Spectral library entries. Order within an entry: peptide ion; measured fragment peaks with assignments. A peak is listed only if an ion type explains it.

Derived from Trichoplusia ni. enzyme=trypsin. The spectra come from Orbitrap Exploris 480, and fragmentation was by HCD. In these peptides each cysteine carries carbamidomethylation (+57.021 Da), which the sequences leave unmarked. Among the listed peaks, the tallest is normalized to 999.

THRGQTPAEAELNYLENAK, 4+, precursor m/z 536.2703
129.102 510 y1-H2O
130.086 185 y1-NH3
136.076 727 Imm-Y
147.113 285 y1
201.087 138 internal AE
218.151 116 y2
228.134 103 internal LN
298.140 122 internal PAE
315.166 83 y3-NH3
332.192 223 y3
341.175 97 b6++
357.177 79 internal ELN
425.220 420 b8++
443.226 151 y4-H2O
461.236 436 y4
489.741 999 b9++
498.220 93 internal PAEAE
516.254 128 b10-H2O++
525.259 914 b10++
574.320 344 y5
580.775 86 b11-H2O++
589.781 620 b11++
646.325 89 b12++
663.334 158 b6-H2O
681.341 208 b6
737.383 434 y6
834.403 161 y7-NH3
849.435 150 b8
851.424 254 y7
978.475 108 b9
Estimated confidence: near certain

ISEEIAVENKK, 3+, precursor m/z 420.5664
129.102 418 y1-H2O
130.086 172 y1-NH3
143.118 68 internal AV-CO
147.113 455 y1
171.112 64 internal AV
173.128 210 a2
189.087 561 internal SE-CO
199.071 55 internal SE-H2O
201.123 158 b2
217.082 843 internal SE
229.118 47 internal VE
231.097 71 internal EE-CO
241.082 73 internal EE-H2O
243.146 120 internal NK
244.093 45 internal EN
259.092 181 internal EE
275.207 103 y2
312.155 59 b3-H2O
328.113 89 internal SEE-H2O
344.702 71 y6++
346.124 624 internal SEE
372.187 57 internal ENK
372.224 46 y3-NH3
389.250 241 y3
431.214 65 a4
441.197 61 b4-H2O
456.759 116 y8-H2O++
459.208 178 b4
465.766 56 y8++
500.281 118 y4-H2O
518.293 395 y4
521.282 67 y9-H2O++
573.803 144 y10++
600.336 52 y5-NH3
617.361 471 y5
670.389 47 y6-H2O
671.373 73 y6-NH3
688.399 999 y6
801.482 363 y7
912.517 56 y8-H2O
930.523 286 y8
Estimated confidence: near certain

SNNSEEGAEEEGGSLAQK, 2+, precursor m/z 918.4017
129.103 45 y1-H2O
130.087 82 y1-NH3
147.112 147 y1
174.087 71 a2
185.055 44 b2-NH3
202.082 641 b2
217.082 43 internal SE
257.160 62 y2-H2O
258.144 185 y2-NH3
259.093 62 internal EE
275.172 136 y2
288.132 40 a3
299.099 105 b3-NH3
313.115 77 internal NSE-H2O
316.126 146 b3
331.126 54 internal NSE
346.124 49 internal SEE
346.208 295 y3
385.146 108 b4-H2O
386.130 75 b4-NH3
403.157 131 b4
459.292 179 y4
460.171 41 internal NSEE
514.190 112 b5-H2O
515.174 76 b5-NH3
532.203 70 b5
546.325 80 y5
603.347 131 y6
644.218 60 b6-NH3
660.367 451 y7
661.245 48 b6
772.276 63 b8-NH3
789.411 237 y8
900.447 51 y9-H2O
1029.481 143 y10-H2O
1047.495 500 y10
1118.534 243 y11
1157.549 76 y12-H2O
1175.552 999 y12
1286.578 208 y13-H2O
1304.594 485 y13
1415.629 75 y14-H2O
1416.628 77 y14-NH3
1433.634 218 y14
1502.651 55 y15-H2O
1520.665 241 y15
1634.723 54 y16
Estimated confidence: near certain